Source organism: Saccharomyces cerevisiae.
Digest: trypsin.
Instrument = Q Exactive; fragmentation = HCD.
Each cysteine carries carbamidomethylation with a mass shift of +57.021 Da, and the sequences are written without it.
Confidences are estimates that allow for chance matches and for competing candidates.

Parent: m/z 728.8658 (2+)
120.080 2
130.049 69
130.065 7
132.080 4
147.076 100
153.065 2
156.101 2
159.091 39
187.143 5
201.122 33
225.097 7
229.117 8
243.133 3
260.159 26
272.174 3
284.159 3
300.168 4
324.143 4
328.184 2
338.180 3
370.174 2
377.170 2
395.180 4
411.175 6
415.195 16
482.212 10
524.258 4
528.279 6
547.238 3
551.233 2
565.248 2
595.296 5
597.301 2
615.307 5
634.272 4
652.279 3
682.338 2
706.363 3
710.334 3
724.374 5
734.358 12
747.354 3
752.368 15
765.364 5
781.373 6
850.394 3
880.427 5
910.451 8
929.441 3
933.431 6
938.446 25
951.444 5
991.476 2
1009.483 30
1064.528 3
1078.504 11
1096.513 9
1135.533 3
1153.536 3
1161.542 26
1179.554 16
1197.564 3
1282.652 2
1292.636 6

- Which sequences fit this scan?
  {"DIWLSHWASTIQ": "99%"}

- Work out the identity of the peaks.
  y1-17 130.05 | y1 147.08 | Imm-W 159.09 | a2 201.12 | internal SH 225.10 | b2 229.12 | y2-17 243.13 | y2 260.16 | internal IW-28 272.17 | internal IW 300.17 | internal HW 324.14 | internal LSH 338.18 | internal HWA 395.18 | internal SHW 411.18 | b3 415.20 | internal SHWA 482.21 | internal WLSH 524.26 | b4 528.28 | b5-18 597.30 | b5 615.31 | a6 724.37 | b6-18 734.36 | b6 752.37 | a7 910.45 | y8 929.44 | b7 938.45 | b8-18 991.48 | b8 1009.48 | b9-18 1078.50 | b9 1096.51 | b10-18 1179.55 | b10 1197.56 | b11-18 1292.64

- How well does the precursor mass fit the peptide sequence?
  Theoretical m/z = 728.8646, thus error = +1.6 ppm.

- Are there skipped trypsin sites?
  None.